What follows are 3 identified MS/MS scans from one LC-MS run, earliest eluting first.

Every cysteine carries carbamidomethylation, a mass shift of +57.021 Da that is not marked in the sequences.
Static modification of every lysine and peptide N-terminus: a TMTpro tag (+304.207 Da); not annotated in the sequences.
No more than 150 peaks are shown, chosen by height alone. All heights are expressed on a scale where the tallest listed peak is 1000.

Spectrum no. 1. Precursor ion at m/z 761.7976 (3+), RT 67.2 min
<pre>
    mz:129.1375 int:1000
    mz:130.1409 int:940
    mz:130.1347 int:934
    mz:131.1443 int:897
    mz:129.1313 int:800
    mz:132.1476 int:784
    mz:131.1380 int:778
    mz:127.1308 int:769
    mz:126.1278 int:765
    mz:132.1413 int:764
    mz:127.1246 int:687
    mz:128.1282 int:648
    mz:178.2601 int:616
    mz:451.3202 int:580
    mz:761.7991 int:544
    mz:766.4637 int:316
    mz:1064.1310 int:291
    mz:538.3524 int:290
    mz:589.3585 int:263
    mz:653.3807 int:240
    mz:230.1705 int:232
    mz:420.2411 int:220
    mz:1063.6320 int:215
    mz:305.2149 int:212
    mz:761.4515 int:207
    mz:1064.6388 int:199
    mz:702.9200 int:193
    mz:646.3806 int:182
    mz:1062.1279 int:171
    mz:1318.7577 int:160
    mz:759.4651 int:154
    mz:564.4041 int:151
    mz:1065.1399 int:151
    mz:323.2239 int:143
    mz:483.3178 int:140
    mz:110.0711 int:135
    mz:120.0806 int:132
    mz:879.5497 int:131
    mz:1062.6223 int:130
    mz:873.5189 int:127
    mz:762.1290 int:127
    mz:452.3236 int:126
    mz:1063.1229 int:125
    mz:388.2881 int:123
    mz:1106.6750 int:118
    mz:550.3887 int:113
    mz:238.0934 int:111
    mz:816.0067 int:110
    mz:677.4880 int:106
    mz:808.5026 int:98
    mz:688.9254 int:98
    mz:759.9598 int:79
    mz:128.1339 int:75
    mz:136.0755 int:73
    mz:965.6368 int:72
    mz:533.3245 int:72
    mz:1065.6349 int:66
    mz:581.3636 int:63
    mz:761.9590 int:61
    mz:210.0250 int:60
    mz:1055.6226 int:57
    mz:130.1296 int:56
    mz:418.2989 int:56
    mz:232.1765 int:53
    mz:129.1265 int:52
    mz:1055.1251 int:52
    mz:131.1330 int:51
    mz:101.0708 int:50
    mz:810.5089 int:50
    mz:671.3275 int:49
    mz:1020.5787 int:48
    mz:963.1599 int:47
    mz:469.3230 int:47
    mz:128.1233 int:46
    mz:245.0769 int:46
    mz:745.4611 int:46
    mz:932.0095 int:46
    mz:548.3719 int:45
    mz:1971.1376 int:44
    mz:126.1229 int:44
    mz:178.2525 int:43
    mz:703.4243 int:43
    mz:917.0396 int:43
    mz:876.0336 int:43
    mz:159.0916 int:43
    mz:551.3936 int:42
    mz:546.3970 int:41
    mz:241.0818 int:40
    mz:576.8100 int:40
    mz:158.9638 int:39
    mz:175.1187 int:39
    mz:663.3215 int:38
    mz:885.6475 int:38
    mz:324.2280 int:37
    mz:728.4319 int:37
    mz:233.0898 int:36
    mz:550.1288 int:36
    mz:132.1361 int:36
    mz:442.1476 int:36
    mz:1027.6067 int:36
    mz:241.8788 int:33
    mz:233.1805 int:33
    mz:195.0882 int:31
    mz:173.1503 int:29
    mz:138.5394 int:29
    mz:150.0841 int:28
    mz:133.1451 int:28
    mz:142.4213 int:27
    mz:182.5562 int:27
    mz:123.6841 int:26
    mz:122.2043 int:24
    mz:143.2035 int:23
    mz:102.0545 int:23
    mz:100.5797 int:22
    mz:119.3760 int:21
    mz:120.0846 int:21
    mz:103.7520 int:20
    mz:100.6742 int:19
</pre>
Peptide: DIKPDNLLLDSK
Chance of being right: 0.99
Other candidates: none close
Share of listed intensity explained: 72%
Order taken from the database: P4-D5
Peaks accounted for: reporter ion 126.1229, reporter ion 126.1278, reporter ion 127.1246, reporter ion 127.1308, reporter ion 128.1233, reporter ion 128.1282, reporter ion 128.1339, reporter ion 129.1265, reporter ion 129.1313, reporter ion 129.1375, reporter ion 130.1296, reporter ion 130.1347, reporter ion 130.1409, reporter ion 131.1330, reporter ion 131.1380, reporter ion 131.1443, reporter ion 132.1361, reporter ion 132.1413, reporter ion 132.1476, reporter ion 133.1451, whole tag 305.2149, b1 420.2411, y1 451.3202, y1 M+1 452.3236, b3 2+ 483.3178, b2 533.3245, y2 538.3524, IK internal 546.3970, b5 2+ 589.3585, b6 2+ 646.3806, y3 653.3807, b7 2+ 702.9200, b7 2+ M+1 703.4243, b8 2+ 759.4651, b8 2+ M+1 759.9598, precursor 3+ 761.7991, precursor 3+ M+1 762.1290, y4 766.4637, b9 2+ 816.0067, b10 2+ 873.5189, y10 2+ 876.0336, y5 879.5497, b11 2+ 917.0396, b3 965.6368, y7 1106.6750, y9 1318.7577

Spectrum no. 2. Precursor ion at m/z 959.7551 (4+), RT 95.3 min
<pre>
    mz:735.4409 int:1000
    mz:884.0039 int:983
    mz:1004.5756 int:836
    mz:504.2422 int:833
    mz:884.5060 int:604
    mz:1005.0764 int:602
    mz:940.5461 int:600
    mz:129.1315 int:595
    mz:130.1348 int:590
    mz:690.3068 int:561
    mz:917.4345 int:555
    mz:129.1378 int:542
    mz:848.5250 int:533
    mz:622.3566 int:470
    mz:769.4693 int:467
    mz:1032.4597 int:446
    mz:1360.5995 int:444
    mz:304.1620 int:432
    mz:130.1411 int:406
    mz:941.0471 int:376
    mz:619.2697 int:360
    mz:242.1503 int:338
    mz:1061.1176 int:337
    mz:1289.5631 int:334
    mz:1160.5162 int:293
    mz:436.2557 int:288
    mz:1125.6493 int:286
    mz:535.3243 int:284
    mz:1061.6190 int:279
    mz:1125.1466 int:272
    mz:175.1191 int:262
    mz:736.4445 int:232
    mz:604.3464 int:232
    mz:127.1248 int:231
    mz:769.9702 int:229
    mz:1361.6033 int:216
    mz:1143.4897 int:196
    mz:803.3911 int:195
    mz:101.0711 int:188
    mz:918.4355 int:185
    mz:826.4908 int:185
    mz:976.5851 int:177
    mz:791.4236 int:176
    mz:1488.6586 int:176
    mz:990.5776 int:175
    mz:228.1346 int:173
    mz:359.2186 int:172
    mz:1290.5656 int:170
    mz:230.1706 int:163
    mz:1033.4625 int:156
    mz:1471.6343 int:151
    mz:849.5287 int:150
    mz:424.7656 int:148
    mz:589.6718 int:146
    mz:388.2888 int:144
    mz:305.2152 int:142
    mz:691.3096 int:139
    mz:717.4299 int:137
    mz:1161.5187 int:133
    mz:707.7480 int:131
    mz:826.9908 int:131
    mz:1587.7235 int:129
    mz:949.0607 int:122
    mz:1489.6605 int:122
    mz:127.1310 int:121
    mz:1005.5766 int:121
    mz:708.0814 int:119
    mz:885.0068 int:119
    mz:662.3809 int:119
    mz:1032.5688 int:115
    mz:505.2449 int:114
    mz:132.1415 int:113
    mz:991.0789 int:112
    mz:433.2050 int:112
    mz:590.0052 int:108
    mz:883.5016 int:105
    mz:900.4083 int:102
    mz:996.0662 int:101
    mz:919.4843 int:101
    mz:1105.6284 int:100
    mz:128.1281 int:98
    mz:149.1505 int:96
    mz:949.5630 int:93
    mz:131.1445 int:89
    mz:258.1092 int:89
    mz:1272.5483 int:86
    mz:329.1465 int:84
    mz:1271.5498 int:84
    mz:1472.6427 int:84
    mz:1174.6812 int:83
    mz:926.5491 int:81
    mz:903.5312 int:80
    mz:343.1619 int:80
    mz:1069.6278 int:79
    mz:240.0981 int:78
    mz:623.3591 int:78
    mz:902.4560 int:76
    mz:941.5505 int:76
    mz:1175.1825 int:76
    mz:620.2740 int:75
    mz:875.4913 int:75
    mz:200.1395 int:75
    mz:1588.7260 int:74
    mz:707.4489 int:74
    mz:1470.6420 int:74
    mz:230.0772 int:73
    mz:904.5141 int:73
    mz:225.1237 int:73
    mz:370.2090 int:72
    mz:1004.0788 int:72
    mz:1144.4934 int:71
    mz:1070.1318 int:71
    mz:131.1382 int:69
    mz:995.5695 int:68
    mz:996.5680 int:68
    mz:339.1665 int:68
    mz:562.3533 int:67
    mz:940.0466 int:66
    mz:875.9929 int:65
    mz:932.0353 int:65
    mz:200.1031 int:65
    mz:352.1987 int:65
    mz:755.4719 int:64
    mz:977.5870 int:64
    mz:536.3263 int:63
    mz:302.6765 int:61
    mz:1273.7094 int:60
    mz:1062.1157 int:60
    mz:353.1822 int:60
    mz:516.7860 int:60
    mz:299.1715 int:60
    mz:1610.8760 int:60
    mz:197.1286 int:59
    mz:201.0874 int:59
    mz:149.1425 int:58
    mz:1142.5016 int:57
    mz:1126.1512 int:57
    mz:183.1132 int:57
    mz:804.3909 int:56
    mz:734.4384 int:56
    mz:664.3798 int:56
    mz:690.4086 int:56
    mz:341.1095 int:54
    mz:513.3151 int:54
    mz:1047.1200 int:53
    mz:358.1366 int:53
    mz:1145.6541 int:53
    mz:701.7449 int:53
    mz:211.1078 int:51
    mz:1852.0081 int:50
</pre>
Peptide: MVSLLQEKNDLQLQVQAEQDNLADAEER
Chance of being right: 0.99
Other candidates: none close
Share of listed intensity explained: 86%
Order taken from the database: none
Peaks accounted for: immonium Q 101.0711, reporter ion 127.1248, reporter ion 127.1310, reporter ion 128.1281, reporter ion 129.1315, reporter ion 129.1378, reporter ion 130.1348, reporter ion 130.1411, reporter ion 131.1382, reporter ion 131.1445, reporter ion 132.1415, y1 175.1191, QA internal 200.1031, QV-CO internal 200.1395, AE internal 201.0874, QV internal 228.1346, ND internal 230.0772, QE-H2O internal 240.0981, LQ internal 242.1503, QE internal 258.1092, VQA internal 299.1715, y2 304.1620, whole tag 305.2152, QAE internal 329.1465, NDL internal 343.1619, QDN internal 358.1366, QLQ internal 370.2090, y3 433.2050, b1 436.2557, y4 504.2422, y4 M+1 505.2449, b2 535.3243, b2 M+1 536.3263, EK internal 562.3533, b3-H2O 604.3464, y5 619.2697, y5 M+1 620.2740, b3 622.3566, b3 M+1 623.3591, KND internal 662.3809, y6 690.3068, QEK internal 690.4086, y6 M+1 691.3096, a4 707.4489, b4-H2O 717.4299, b4 735.4409, b4 M+1 736.4445, b8 2+ 769.4693, b8 2+ M+1 769.9702, EKND internal 791.4236, y7 803.3911, y7 M+1 804.3909, b9 2+ 826.4908, b9 2+ M+1 826.9908, b5 848.5250, b5 M+1 849.5287, b10-NH3 2+ 875.4913, b10-NH3 2+ M+1 875.9929, b10 2+ 884.0039, b10 2+ M+1 884.5060, b10 2+ M+2 885.0068, y8-NH3 900.4083, y8 917.4345, y8 M+1 918.4355, b11-NH3 2+ 932.0353, b11 2+ 940.5461, b11 2+ M+1 941.0471, b11 2+ M+2 941.5505, b6 976.5851, b6 M+1 977.5870, b12-H2O 2+ 995.5695, b12-NH3 2+ 996.0662, b12-NH3 2+ M+1 996.5680, b12 2+ 1004.5756, b12 2+ M+1 1005.0764, b12 2+ M+2 1005.5766, y9 1032.4597, y9 M+1 1033.4625, b13 2+ 1061.1176, b13 2+ M+1 1061.6190, b13 2+ M+2 1062.1157, b7 1105.6284, b14 2+ 1125.1466, b14 2+ M+1 1125.6493, b14 2+ M+2 1126.1512, y10-H2O 1142.5016, y10-NH3 1143.4897, y10-NH3 M+1 1144.4934, y10 1160.5162, y10 M+1 1161.5187, b15 2+ 1174.6812, b15 2+ M+1 1175.1825, y11-H2O 1271.5498, y11-H2O M+1 1272.5483, y11 1289.5631, y11 M+1 1290.5656, y12 1360.5995, y12 M+1 1361.6033, y13-H2O 1470.6420, y13-NH3 1471.6343, y13-NH3 M+1 1472.6427, y13 1488.6586, y13 M+1 1489.6605, y14 1587.7235, y14 M+1 1588.7260

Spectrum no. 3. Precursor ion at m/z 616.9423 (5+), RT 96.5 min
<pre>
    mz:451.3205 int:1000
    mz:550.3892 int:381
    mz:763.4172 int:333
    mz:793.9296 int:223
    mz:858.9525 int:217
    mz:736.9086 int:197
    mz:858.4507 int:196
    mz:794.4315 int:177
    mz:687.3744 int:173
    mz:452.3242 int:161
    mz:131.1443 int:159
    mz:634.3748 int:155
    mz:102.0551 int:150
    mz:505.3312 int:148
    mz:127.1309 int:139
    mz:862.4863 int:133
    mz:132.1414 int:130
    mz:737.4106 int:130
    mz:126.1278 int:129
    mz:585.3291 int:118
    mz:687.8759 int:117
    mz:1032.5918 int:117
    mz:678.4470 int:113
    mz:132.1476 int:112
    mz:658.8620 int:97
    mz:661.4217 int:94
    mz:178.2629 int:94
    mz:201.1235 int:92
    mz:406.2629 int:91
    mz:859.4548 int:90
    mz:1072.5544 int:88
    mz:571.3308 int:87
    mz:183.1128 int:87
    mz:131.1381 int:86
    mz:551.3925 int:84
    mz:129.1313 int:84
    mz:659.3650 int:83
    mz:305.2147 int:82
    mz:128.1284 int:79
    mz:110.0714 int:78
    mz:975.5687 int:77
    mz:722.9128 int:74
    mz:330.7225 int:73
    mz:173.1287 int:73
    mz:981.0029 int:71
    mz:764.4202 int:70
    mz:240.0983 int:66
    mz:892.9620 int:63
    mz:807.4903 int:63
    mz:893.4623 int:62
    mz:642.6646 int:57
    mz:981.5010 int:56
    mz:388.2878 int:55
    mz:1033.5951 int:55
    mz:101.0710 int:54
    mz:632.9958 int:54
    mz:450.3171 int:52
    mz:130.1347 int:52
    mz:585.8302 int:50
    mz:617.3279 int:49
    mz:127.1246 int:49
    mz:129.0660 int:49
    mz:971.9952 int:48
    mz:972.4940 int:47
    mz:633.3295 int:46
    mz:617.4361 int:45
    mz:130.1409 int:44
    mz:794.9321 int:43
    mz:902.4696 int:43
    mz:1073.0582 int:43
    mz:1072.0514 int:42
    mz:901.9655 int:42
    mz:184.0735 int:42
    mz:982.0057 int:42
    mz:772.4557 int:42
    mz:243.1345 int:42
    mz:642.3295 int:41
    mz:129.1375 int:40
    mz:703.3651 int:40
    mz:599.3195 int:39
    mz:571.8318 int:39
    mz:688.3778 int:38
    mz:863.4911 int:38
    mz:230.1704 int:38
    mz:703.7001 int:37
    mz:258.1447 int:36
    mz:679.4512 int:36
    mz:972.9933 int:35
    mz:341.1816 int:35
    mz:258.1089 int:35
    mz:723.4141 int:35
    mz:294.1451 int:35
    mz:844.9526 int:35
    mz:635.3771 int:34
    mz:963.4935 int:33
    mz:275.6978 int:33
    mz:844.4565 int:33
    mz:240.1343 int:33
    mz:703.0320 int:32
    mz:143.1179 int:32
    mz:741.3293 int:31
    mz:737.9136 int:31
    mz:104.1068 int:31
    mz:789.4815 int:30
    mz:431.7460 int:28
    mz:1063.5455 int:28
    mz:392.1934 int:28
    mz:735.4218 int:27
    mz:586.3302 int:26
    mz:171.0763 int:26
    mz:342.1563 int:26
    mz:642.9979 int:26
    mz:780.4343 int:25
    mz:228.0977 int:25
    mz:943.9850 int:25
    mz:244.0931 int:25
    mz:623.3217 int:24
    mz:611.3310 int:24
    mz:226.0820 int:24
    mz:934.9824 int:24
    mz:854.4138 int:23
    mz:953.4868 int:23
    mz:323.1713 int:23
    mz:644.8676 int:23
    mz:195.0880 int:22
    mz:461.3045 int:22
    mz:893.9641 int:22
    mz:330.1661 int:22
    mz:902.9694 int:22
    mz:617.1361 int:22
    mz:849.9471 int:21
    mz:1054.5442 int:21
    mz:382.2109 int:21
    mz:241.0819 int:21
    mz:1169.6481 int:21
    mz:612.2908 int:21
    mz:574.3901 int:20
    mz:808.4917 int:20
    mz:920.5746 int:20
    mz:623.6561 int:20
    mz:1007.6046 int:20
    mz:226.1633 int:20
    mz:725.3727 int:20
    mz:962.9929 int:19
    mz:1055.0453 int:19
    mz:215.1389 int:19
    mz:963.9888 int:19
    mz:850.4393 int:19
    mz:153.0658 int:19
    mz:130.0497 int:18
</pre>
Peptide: TVEEVLGHFGVNESTGLSLEQVK
Chance of being right: 0.99
Other candidates: none close
Share of listed intensity explained: 80%
Order taken from the database: T15-G16
Peaks accounted for: immonium Q 101.0710, immonium E 102.0551, immonium H 110.0714, reporter ion 126.1278, reporter ion 127.1246, reporter ion 127.1309, reporter ion 128.1284, reporter ion 129.1313, reporter ion 129.1375, reporter ion 130.1347, reporter ion 130.1409, reporter ion 131.1381, reporter ion 131.1443, reporter ion 132.1414, reporter ion 132.1476, LS-CO internal 173.1287, LS-H2O internal 183.1128, GH internal 195.0880, LS internal 201.1235, LE-CO internal 215.1389, NE-H2O internal 226.0820, y1 2+ 226.1633, EQ-H2O internal 240.0983, GLS-H2O internal 240.1343, LE internal 243.1345, NE internal 244.0931, EQ internal 258.1089, GLS internal 258.1447, y2 2+ 275.6978, whole tag 305.2147, SLE internal 330.1661, GHF internal 342.1563, b1 406.2629, y1 451.3205, y1 M+1 452.3242, b2 505.3312, y2 550.3892, y2 M+1 551.3925, b8 2+ 585.3291, b8 2+ M+1 585.8302, b8 2+ M+2 586.3302, b3 634.3748, b3 M+1 635.3771, b9 2+ 658.8620, b9 2+ M+1 659.3650, y3-NH3 661.4217, y3 678.4470, y3 M+1 679.4512, b10 2+ 687.3744, b10 2+ M+1 687.8759, b10 2+ M+2 688.3778, a4 735.4218, b11 2+ 736.9086, b11 2+ M+1 737.4106, b11 2+ M+2 737.9136, b4 763.4172, b4 M+1 764.4202, y4-H2O 789.4815, b12 2+ 793.9296, b12 2+ M+1 794.4315, b12 2+ M+2 794.9321, y4 807.4903, y4 M+1 808.4917, b13 2+ 858.4507, b13 2+ M+1 858.9525, b13 2+ M+2 859.4548, b5 862.4863, b5 M+1 863.4911, b14-H2O 2+ 892.9620, b14-H2O 2+ M+1 893.4623, b14-H2O 2+ M+2 893.9641, b14 2+ 901.9655, b14 2+ M+1 902.4696, b14 2+ M+2 902.9694, y5 920.5746, b15-NH3 2+ 943.9850, b16-H2O 2+ 971.9952, b16-H2O 2+ M+1 972.4940, b16-H2O 2+ M+2 972.9933, b6 975.5687, b16 2+ 981.0029, b16 2+ M+1 981.5010, b16 2+ M+2 982.0057, y6 1007.6046, b7 1032.5918, b7 M+1 1033.5951, b18-H2O 2+ 1072.0514, b18-NH3 2+ 1072.5544, b18-NH3 2+ M+1 1073.0582, b8 1169.6481

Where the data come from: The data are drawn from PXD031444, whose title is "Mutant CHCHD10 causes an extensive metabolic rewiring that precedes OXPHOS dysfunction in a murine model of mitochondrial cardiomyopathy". The sample was sourced from Mus musculus. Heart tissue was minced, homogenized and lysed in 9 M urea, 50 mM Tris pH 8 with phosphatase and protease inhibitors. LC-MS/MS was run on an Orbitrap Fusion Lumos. Experimental condition: material: heart. The protein sample was treated with trypsin for digestion. Measured on Orbitrap Fusion Lumos (HCD).